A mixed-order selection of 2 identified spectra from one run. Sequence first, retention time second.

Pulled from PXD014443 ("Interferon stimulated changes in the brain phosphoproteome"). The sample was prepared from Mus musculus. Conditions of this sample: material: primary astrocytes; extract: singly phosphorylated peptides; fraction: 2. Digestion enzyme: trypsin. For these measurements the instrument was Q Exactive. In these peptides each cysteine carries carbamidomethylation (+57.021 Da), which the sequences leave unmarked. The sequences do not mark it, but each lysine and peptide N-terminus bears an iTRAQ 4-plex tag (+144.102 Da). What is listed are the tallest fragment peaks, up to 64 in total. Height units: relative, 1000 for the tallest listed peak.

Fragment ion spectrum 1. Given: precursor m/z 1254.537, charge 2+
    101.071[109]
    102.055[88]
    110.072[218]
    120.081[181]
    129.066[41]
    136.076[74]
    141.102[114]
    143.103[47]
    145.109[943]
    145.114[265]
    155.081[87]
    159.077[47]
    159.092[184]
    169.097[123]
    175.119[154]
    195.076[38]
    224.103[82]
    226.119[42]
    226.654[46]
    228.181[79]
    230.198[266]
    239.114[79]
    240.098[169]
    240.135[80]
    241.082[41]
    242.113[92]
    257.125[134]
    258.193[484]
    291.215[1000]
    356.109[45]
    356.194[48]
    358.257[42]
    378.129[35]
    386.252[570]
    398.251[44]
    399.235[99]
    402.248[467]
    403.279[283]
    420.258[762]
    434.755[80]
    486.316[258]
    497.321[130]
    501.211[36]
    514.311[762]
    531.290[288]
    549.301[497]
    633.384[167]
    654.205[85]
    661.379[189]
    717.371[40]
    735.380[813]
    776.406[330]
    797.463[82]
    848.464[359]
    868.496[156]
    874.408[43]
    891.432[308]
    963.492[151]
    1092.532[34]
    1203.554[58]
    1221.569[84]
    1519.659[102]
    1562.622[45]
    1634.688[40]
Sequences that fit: {"IQQFDDGGS[+79.9663]DEEDIWEEK": 0.99}
Marked peaks:
| m/z | ion |
|---|---|
| 101.071 | imm. Q |
| 102.055 | imm. E |
| 120.081 | imm. F |
| 145.109 | whole tag |
| 159.092 | imm. W |
| 230.198 | a1 |
| 257.125 | internal QQ |
| 258.193 | b1 |
| 291.215 | y1 |
| 358.257 | a2 |
| 378.129 | internal FDD |
| 386.252 | b2 |
| 402.248 | y2-H2O |
| 420.258 | y2 |
| 486.316 | a3 |
| 514.311 | b3 |
| 531.290 | y3-H2O |
| 549.301 | y3 |
| 633.384 | a4 |
| 661.379 | b4 |
| 717.371 | y4-H2O |
| 735.380 | y4 |
| 776.406 | b5 |
| 848.464 | y5 |
| 874.408 | b6-NH3 |
| 891.432 | b6 |
| 963.492 | y6 |
| 1092.532 | y7 |
| 1221.569 | y8 |
| 1519.659 | y12-H3PO4 |
| 1634.688 | y13-H3PO4 |
RT (min): 133.1

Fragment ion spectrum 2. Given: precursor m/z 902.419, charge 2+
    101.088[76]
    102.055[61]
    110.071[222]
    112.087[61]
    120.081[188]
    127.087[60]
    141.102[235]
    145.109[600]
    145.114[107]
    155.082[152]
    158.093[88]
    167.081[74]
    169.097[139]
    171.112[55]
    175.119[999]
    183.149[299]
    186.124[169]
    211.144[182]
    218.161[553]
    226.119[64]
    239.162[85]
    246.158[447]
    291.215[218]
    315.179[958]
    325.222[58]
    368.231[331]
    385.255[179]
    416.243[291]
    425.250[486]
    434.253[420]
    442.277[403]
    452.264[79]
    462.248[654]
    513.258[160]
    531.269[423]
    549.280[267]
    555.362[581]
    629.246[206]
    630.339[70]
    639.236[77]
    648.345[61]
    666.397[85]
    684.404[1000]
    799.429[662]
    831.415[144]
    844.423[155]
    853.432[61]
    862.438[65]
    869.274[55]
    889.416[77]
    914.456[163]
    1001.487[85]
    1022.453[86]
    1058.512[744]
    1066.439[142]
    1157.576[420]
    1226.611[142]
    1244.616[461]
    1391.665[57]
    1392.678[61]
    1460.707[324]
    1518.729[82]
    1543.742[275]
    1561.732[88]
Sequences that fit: {"TS[+79.9663]FSVGSDDELGPIR": 0.98}
Marked peaks:
| m/z | ion |
|---|---|
| 102.055 | imm. E |
| 112.087 | imm. R-NH3 |
| 120.081 | imm. F |
| 127.087 | internal GP-CO |
| 145.109 | whole tag |
| 155.082 | internal GP |
| 158.093 | y1-NH3 |
| 171.112 | internal LG |
| 175.119 | y1 |
| 183.149 | internal PI-CO |
| 211.144 | internal PI |
| 218.161 | a1 |
| 246.158 | b1 |
| 315.179 | b2-H3PO4 |
| 368.231 | y3-NH3 |
| 385.255 | y3 |
| 425.250 | y4-NH3 |
| 442.277 | y4 |
| 462.248 | b3-H3PO4 |
| 549.280 | b4-H3PO4 |
| 555.362 | y5 |
| 629.246 | b4-H2O |
| 648.345 | b5-H3PO4 |
| 666.397 | y6-H2O |
| 684.404 | y6 |
| 799.429 | y7 |
| 853.432 | prec-H3PO4++ |
| 914.456 | y8 |
| 1001.487 | y9 |
| 1022.453 | b9-H3PO4 |
| 1058.512 | y10 |
| 1157.576 | y11 |
| 1226.611 | y12-H2O |
| 1244.616 | y12 |
| 1391.665 | y13 |
| 1392.678 | y13 M+1 |
| 1460.707 | y14-H3PO4 |
RT (min): 125.5